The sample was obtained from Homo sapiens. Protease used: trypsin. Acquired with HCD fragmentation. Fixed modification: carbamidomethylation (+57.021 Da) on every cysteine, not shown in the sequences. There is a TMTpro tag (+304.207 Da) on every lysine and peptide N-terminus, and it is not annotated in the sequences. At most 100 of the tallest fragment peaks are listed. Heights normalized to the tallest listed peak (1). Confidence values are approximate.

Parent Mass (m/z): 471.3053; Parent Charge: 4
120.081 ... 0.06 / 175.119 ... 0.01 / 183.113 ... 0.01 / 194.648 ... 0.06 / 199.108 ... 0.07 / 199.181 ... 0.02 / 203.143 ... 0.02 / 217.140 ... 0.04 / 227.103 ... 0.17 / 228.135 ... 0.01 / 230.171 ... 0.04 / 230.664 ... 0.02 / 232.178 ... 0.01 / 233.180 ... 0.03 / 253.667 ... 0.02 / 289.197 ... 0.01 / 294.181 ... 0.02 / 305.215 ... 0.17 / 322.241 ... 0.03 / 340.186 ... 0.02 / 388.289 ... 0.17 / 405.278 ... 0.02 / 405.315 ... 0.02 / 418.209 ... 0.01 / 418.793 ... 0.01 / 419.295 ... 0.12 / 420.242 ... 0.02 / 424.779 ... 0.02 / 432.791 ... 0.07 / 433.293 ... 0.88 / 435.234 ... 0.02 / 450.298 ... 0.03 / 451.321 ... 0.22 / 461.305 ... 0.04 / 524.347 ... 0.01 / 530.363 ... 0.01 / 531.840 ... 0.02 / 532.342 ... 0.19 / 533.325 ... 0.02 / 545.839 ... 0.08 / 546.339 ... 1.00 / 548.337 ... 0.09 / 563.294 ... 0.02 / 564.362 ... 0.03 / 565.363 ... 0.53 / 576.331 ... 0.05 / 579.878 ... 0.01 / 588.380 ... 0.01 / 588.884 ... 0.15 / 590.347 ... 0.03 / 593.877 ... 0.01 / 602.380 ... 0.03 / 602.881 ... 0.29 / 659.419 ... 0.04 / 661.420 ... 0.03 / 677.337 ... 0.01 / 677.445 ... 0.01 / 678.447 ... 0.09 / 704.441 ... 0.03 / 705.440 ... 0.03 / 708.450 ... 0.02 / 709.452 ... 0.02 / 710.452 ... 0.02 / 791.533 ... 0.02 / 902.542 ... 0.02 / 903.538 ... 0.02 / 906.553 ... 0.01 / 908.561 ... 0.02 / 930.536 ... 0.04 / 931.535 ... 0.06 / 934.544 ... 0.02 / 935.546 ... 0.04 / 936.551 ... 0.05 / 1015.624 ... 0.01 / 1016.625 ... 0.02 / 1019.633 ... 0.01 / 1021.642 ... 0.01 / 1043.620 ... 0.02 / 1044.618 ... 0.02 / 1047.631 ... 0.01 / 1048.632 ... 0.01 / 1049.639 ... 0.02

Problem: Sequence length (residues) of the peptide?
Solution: Residues: 8.

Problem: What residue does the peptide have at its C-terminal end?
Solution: K = lysine.

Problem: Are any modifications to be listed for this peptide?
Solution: No modifications to list.

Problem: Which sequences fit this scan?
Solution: QKPELLNK [99%]

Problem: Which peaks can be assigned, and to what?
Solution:
* 199.108 = int(PE-CO)
* 227.103 = int(PE)
* 228.135 = int(LN)
* 305.215 = intact tag
* 340.186 = int(PEL)
* 405.278 = a1
* 424.779 = b2-NH3 2+
* 433.293 = b2 2+
* 451.321 = y1
* 530.363 = int(KP)
* 546.339 = b4 2+
* 548.337 = y2-NH3
* 565.363 = y2
* 593.877 = b5-H2O 2+
* 602.881 = b5 2+
* 659.419 = b6 2+
* 661.420 = y3-NH3
* 678.447 = y3
* 791.533 = y4